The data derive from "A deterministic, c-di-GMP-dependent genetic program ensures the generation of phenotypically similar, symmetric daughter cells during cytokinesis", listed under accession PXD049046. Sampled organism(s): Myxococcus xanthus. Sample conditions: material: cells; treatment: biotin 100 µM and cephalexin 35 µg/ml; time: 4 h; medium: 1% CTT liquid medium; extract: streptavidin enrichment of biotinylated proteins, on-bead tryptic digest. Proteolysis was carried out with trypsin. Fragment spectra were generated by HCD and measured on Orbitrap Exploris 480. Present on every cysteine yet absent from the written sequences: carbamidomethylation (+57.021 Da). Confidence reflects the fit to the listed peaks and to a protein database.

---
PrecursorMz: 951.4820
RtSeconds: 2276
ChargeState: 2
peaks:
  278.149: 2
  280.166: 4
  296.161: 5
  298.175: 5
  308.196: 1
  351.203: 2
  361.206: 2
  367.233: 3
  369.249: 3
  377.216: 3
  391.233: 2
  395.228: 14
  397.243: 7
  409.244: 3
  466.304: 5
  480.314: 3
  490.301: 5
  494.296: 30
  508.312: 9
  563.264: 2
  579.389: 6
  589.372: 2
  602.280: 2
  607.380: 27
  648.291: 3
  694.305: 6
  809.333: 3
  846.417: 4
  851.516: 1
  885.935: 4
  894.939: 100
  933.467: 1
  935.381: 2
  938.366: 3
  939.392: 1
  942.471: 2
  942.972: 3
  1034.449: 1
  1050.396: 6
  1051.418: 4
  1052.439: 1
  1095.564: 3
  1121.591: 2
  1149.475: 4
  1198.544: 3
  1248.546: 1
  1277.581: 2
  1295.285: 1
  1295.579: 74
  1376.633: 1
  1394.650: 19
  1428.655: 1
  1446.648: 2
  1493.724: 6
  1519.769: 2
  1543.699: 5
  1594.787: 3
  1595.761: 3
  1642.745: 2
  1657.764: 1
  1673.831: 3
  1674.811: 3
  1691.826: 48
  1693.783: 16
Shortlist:
- IPPTVVPFLEDMSDDVK - confident, 99%
Modifications: none; Calculated monoisotopic mass: 1900.9492 Da; Error: +0.1 ppm; Bond coverage: 13 of 16; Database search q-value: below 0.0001; Protein's organism: Myxococcus xanthus; Order not fixed by the main ion series: S13-D14, D15-K17
Peaks accounted for:
361.206	y3
563.264	y5
694.305	y6
809.333	y7
938.366	y8
1198.544	y10
1295.579	y11
648.291	y11++
1394.650	y12
1493.724	y13
1594.787	y14
1691.826	y15
846.417	y15++
894.939	y16++
308.196	b3
409.244	b4
508.312	b5
607.380	b6
851.516	b8
1034.449	y9-NH3
1277.581	y11-H2O
1376.633	y12-H2O
1673.831	y15-H2O
1674.811	y15-NH3
885.935	y16-H2O++
391.233	b4-H2O
490.301	b5-H2O
589.372	b6-H2O
480.314	a5
579.389	a6
942.471	parent-H2O++
942.972	parent-NH3++
278.149	internal-PPT-H2O
280.166	internal-PTV-H2O
296.161	internal-PPT
298.175	internal-PTV
395.228	internal-PPTV
397.243	internal-PTVV
494.296	internal-PPTVV
602.280	internal-PFLED